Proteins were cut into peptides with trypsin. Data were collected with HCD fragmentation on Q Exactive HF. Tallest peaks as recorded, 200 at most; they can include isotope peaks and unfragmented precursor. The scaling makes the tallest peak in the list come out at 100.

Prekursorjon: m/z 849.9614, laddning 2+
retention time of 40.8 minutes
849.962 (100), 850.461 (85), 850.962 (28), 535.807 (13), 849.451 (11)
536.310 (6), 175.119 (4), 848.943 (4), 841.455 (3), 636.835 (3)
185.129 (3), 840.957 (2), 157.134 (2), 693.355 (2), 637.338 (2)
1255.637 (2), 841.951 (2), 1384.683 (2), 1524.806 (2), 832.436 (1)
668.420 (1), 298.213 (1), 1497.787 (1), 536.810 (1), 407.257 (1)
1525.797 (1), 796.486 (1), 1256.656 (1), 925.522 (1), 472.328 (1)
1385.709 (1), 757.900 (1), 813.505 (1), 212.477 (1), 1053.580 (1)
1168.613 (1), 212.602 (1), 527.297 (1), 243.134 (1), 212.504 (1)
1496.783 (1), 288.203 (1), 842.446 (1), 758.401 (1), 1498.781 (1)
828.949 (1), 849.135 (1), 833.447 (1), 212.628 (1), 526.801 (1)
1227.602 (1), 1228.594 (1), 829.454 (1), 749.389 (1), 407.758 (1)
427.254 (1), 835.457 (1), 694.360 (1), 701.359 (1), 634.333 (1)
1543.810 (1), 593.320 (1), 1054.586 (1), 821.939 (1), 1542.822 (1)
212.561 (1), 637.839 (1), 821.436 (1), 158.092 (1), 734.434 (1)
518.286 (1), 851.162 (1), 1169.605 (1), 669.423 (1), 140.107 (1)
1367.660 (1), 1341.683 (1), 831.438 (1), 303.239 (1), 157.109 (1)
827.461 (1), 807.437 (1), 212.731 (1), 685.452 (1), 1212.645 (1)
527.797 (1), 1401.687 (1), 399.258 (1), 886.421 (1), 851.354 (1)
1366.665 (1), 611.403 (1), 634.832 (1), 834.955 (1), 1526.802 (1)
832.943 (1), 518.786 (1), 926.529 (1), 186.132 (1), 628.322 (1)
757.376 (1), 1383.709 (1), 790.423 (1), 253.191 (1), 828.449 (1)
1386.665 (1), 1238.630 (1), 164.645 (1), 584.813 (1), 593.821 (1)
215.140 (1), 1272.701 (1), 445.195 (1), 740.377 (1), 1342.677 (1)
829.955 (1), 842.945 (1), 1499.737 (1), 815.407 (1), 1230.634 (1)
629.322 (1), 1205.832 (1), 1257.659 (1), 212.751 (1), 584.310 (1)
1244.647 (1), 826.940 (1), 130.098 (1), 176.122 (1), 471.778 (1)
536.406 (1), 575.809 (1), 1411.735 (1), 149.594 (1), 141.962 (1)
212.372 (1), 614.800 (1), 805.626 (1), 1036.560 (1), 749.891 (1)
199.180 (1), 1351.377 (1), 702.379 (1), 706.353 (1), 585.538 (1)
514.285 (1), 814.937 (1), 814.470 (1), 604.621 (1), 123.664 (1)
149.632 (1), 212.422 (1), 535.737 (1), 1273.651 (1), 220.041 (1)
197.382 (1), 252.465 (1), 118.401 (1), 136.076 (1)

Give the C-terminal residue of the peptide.
Arginine [R].

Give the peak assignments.
157.109 = y1-H2O | 157.134 = a2 | 158.092 = y1-NH3 | 175.119 = y1 | 176.122 = y1 M+1 | 185.129 = b2 | 186.132 = b2 M+1 | 215.140 = internal IE-CO | 243.134 = internal IE | 288.203 = y2 | 298.213 = b3 | 399.258 = a4 | 427.254 = b4 | 445.195 = internal IESD | 471.778 = y7++ | 472.328 = y3 | 514.285 = b5 | 526.801 = y8-H2O++ | 527.297 = y8-NH3++ | 527.797 = y8-NH3++ M+1 | 535.807 = y8++ | 536.310 = y8++ M+1 | 536.810 = y8++ M+2 | 584.310 = y9-H2O++ | 584.813 = y9-NH3++ | 593.320 = y9++ | 593.821 = y9++ M+1 | 611.403 = y4-NH3 | 628.322 = y10-NH3++ | 636.835 = y10++ | 637.338 = y10++ M+1 | 637.839 = y10++ M+2 | 668.420 = y5-NH3 | 669.423 = y5-NH3 M+1 | 685.452 = y5 | 701.359 = y11++ | 749.389 = y12-NH3++ | 749.891 = y12-NH3++ M+1 | 757.376 = b7 | 757.900 = y12++ | 758.401 = y12++ M+1 | 796.486 = y6-NH3 | 813.505 = y6 | 840.957 = prec-H2O++ | 841.455 = prec-NH3++ | 841.951 = prec-NH3++ M+1 | 842.446 = prec-NH3++ M+2 | 842.945 = prec-NH3++ M+3 | 849.962 = prec++ | 850.461 = prec++ M+1 | 850.962 = prec++ M+2 | 886.421 = b8 | 925.522 = y7-NH3 | 926.529 = y7-NH3 M+1 | 1053.580 = y8-NH3 | 1054.586 = y8-NH3 M+1 | 1168.613 = y9-NH3 | 1227.602 = b11 | 1255.637 = y10-NH3 | 1383.709 = y11-H2O | 1384.683 = y11-NH3 | 1411.735 = b12 | 1496.783 = y12-H2O | 1497.787 = y12-NH3 | 1498.781 = y12-NH3 M+1 | 1524.806 = b13 | 1525.797 = b13 M+1 | 1526.802 = b13 M+2

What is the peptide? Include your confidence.
AIIESDQEQGRK(+56.03)LR
Assignment confidence: fairly high

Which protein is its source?
Secernin-1 (SCRN1, Q12765), residues 356 to 369.